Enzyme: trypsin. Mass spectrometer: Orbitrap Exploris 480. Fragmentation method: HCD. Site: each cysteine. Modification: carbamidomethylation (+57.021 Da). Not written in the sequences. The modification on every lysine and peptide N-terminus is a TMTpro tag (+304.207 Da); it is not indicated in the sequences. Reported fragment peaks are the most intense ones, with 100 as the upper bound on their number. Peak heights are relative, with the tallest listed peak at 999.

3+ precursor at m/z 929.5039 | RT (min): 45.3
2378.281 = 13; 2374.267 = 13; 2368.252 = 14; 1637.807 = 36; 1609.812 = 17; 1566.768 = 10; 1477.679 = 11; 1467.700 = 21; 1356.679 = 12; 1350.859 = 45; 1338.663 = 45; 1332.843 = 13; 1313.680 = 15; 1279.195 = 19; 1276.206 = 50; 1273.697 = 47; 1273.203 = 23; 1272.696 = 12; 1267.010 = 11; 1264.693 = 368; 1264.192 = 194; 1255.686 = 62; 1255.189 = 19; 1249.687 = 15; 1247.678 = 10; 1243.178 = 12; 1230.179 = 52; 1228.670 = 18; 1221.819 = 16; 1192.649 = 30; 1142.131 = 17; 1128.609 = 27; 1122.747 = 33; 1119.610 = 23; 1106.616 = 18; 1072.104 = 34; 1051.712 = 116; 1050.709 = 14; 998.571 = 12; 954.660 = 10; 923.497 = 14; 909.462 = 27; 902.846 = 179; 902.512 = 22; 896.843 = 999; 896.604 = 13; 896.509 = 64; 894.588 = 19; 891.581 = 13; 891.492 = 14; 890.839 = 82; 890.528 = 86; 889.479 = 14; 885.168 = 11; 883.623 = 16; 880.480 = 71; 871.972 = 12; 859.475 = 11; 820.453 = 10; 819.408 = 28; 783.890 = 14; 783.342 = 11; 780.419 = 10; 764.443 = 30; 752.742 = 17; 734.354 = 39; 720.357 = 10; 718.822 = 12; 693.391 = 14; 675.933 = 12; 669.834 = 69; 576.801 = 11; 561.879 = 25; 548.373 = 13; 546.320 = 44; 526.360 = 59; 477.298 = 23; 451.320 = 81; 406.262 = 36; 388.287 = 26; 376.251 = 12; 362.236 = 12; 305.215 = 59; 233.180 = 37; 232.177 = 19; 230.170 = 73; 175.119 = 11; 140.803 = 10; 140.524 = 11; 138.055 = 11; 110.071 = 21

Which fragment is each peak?
451.320 [y1 +K], 883.623 [y2 +K], 954.660 [y3 +A], 1051.712 [y4 +P], 526.360 [y4^2], 1122.747 [y5 +A], 561.879 [y5^2], 1221.819 [y6 +V], 1350.859 [y7 +E], 675.933 [y7^2], 890.528 [y11^2], 998.571 [y13^2 +SE], 1072.104 [y14^2 +F], 406.262 [b1 +T], 477.298 [b2 +A], 718.822 [b10^2], 783.342 [b11^2 +E], 1332.843 [y7-H2O], 1106.616 [y15-H3PO4^2], 1142.131 [y16-H3PO4^2], 546.320 [b3-H3PO4], 693.391 [b4-H3PO4], 780.419 [b5-H3PO4], 909.462 [b6-H3PO4], 576.801 [b8-H3PO4^2], 1338.663 [b10-H3PO4], 669.834 [b10-H3PO4^2], 1467.700 [b11-H3PO4], 734.354 [b11-H3PO4^2], 1566.768 [b12-H3PO4], 783.890 [b12-H3PO4^2], 1637.807 [b13-H3PO4], 819.408 [b13-H3PO4^2], 1119.610 [b16-H3PO4^2], 896.843 [precursor-H3PO4^3], 923.497 [precursor-H2O^3], 305.215 [cleaved tag]

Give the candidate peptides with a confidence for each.
TAS[+79.9663]FSESRADEVAPAKK
P(correct): 0.99
Also possible: -